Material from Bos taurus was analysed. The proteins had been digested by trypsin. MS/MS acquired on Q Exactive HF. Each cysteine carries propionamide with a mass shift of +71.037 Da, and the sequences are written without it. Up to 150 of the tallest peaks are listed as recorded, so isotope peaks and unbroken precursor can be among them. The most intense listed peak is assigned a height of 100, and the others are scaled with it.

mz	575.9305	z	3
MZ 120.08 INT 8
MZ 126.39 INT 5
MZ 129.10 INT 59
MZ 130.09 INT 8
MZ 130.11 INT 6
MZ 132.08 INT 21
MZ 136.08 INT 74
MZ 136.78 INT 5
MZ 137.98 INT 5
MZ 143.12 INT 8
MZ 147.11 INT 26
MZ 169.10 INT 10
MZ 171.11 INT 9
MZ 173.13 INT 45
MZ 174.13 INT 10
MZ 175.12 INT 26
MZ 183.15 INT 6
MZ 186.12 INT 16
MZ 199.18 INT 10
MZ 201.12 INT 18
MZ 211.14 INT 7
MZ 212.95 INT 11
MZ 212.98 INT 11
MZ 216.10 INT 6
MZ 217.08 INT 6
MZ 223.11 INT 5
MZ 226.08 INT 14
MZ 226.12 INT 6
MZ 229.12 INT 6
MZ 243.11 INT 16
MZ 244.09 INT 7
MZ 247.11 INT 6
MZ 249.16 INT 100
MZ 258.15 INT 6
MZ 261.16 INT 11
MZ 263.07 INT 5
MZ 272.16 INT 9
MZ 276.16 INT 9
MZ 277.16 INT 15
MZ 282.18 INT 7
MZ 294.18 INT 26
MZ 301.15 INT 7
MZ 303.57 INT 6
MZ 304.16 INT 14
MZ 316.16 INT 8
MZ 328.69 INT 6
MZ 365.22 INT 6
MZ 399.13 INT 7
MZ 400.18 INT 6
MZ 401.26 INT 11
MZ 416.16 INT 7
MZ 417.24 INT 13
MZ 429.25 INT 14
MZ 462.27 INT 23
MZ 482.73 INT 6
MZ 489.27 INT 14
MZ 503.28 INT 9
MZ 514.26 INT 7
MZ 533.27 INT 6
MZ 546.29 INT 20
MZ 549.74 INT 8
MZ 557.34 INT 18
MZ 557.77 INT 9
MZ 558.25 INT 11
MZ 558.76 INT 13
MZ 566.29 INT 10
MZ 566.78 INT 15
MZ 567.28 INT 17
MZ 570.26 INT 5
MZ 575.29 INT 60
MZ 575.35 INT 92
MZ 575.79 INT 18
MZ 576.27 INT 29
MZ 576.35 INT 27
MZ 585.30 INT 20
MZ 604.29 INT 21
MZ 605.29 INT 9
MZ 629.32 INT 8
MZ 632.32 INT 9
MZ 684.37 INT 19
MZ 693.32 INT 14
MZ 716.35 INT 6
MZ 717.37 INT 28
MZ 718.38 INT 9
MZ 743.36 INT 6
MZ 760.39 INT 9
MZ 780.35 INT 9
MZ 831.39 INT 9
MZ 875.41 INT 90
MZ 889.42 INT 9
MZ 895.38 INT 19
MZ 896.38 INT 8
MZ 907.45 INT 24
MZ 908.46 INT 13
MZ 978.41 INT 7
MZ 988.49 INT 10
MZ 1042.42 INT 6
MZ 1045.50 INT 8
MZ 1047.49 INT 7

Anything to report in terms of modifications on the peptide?
Yes. On the peptide: oxidation on M9 and oxidation on M12.

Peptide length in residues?
16 residues.

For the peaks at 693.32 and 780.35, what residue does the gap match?
Gap of 87.03 observed, consistent with residue mass 87.03 for serine (S).

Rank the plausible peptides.
GKDGVGAVM[Oxidation]DSM[Oxidation]ELER
Chance of being right: 0.99
Not ruled out: none found

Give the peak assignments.
  175.12 y1
  585.30 b7
  546.29 y4
  684.37 b8
  895.38 y7
  567.28 b7-H2O
  186.12 b2
  304.16 y2
  693.32 y5
  417.24 y3
  169.10 b2-NH3
  831.39 b9
  780.35 y6
  896.38 y7 M+1
  514.26 b6
  301.15 b3
  1042.42 y8
  716.35 y6-CH4SO
  229.12 b5++
  570.26 precursor-NH3+++
Further peaks fit a co-eluting peptide: YIDQEELNK (2+, m/z 576.28): y1 147.11, y2 261.16, b2 277.16, y4 503.28, y5 632.32, y6 760.39, y7 875.41, y8 988.49